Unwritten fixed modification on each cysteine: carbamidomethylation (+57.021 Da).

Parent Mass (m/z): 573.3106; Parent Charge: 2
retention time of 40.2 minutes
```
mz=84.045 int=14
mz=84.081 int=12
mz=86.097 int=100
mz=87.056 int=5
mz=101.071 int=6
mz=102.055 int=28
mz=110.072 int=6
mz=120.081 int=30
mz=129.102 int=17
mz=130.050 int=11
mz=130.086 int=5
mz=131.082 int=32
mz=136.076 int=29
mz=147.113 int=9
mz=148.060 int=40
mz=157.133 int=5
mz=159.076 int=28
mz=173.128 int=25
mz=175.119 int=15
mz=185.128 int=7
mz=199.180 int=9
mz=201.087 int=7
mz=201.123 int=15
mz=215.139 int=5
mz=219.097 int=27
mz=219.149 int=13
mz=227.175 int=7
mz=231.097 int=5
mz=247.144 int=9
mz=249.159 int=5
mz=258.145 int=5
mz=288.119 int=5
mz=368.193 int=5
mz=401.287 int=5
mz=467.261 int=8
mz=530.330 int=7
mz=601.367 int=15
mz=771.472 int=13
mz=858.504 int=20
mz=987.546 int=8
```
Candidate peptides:
1. SAESGLAELLR | 0.99
Mods: none
Elemental formula: C48H84N14O18
Theoretical neutral mass: 1144.6088 Da
Error: -1.9 ppm
Matched intensity: 53%
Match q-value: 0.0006
Protein match: Bacterial extracellular solute-binding protein, family 5 (COPRO5265_0129, B5Y6V2)
Species: Coprothermobacter proteolyticus
Precursor neutral mass: 1144.607 Da
Order taken from the database: S1-A2, G5-L6
Peak identities: 84.05 is E-H2O immonium; 86.10 is L/I immonium; 102.06 is E immonium; 131.08 is a2; 157.13 is internal-LA-CO; 159.08 is b2; 175.12 is y1; 185.13 is internal-LA; 199.18 is internal-LL-CO; 201.09 is internal-AE; 227.18 is internal-LL; 258.15 is internal-SGL; 288.12 is b3; 401.29 is y3; 530.33 is y4; 601.37 is y5; 771.47 is y7; 858.50 is y8; 987.55 is y9

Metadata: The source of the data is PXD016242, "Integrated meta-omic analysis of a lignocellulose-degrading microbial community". Conditions of this sample: organism: SEM1b microbial consortium (Ruminiclostridium thermocellum, Coprothermobacter proteolyticus, Methanothermobacter thermautotrophicus and others); material: cells from culture; medium: spruce cellulose medium; time: 23 h. Digestion was done with trypsin. For these measurements the instrument was Q Exactive and fragmentation was done by HCD.